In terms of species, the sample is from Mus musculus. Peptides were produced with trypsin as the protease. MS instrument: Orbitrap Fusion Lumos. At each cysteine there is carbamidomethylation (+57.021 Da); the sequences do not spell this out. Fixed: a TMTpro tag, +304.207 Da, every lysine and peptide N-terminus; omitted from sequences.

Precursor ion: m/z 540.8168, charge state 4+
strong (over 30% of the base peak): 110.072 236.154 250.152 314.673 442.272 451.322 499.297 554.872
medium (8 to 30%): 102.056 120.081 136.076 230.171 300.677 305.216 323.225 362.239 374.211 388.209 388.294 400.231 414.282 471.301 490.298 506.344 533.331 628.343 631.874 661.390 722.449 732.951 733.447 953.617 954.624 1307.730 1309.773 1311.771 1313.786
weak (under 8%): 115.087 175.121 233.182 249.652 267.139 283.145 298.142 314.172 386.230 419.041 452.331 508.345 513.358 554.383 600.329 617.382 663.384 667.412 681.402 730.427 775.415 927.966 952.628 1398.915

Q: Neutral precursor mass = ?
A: 2159.238 Da, found by subtracting 1.00728 from the m/z and multiplying the difference by 4.

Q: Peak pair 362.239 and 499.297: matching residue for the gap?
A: The distance between the peaks is 137.058, which fits the residue mass of histidine (H), 137.059.

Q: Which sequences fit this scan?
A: GHEFYNPQKK
ID confidence: 99%

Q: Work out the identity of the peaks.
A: immonium E 102.056; immonium H 110.072; immonium F 120.081; immonium Y 136.076; b2(2+) 250.152; intact tag 305.216; b3(2+) 314.673; b1 362.239; b4(2+) 388.209; y1 451.322; a2 471.301; b2 499.297; y3(2+) 506.344; y4(2+) 554.872; b3 628.343; b4 775.415